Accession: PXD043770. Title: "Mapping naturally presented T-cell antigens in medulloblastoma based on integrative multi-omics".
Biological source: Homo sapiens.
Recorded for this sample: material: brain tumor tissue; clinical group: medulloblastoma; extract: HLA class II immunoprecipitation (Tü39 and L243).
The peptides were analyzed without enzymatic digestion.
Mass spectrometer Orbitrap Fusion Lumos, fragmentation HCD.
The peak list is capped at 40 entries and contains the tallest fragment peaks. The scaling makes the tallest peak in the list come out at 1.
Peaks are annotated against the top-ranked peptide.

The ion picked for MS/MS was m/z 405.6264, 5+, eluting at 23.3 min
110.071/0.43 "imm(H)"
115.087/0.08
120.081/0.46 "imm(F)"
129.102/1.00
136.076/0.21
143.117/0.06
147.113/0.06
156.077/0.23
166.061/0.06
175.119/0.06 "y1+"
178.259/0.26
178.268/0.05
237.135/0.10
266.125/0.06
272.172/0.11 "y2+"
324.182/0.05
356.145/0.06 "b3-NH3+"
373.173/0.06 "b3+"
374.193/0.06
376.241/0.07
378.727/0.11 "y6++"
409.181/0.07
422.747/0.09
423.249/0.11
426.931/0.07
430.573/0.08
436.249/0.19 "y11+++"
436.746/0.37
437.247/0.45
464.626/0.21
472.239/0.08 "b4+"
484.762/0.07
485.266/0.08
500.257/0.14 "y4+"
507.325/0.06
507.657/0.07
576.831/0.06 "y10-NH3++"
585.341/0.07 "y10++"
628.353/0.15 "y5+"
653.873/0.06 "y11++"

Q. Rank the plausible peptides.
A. KEDVFVHQTAIKKNNPR (confidence 0.99)

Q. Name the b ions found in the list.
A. b3 and b4.